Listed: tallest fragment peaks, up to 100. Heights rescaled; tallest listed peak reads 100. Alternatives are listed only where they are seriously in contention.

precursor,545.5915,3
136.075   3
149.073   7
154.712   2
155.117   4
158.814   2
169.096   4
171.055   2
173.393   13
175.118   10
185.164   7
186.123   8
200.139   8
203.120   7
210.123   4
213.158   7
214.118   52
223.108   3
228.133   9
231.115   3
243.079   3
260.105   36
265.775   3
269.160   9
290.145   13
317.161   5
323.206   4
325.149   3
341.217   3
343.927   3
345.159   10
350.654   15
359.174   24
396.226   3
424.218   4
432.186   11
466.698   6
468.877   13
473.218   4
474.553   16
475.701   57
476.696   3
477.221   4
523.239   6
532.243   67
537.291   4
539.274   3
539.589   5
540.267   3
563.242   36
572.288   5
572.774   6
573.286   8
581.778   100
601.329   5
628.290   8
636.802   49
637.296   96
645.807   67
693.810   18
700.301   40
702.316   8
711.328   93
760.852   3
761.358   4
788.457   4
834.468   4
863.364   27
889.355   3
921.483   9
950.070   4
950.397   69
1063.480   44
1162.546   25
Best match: GGVMQVISYHSGEDR, confident, 99%
Chemical formula: C68H107N21O24S
Backbone bonds with an ion: 10 of 14
From protein: Ribosomal RNA small subunit methyltransferase H (rsmH, A0A0D8FU39)
Position in protein: 263-277
Organism: Ferrimicrobium acidiphilum
Order not fixed by the main ion series: G1-V3, S11-E13
Peak labels: 136.075: immonium Y | 175.118: y1 | 185.164: int. VI-CO | 186.123: a3 | 200.139: int. QV-CO | 203.120: int. VM-CO | 213.158: int. VI | 214.118: b3 | 228.133: int. QV | 231.115: int. VM | 260.105: int. MQ | 290.145: y2 | 341.217: int. QVI | 345.159: b4 | 350.654: y6²⁺ | 359.174: int. VMQ | 432.186: y7²⁺ | 466.698: y8-H2O²⁺ | 473.218: b5 | 474.553: y12³⁺ | 475.701: y8²⁺ | 523.239: y9-H2O²⁺ | 532.243: y9²⁺ | 539.589: prec-H2O³⁺ | 563.242: y5 | 572.288: b6 | 572.774: y10-H2O²⁺ | 581.778: y10²⁺ | 636.802: y11-H2O²⁺ | 637.296: y11-NH3²⁺ | 645.807: y11²⁺ | 700.301: y6 | 702.316: y12-H2O²⁺ | 711.328: y12²⁺ | 863.364: y7 | 950.397: y8 | 1063.480: y9 | 1162.546: y10

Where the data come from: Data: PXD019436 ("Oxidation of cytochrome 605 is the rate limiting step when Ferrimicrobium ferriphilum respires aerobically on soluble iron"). The sample analysed here came from Ferrimicrobium acidiphilum DSM 19497. The sample: run type: fraction series; strain: DSM 19497; material: cells; fraction: basic reverse phase fraction 09. Proteins were subjected to digestion with trypsin. Note that the data were acquired on Orbitrap Fusion with HCD fragmentation.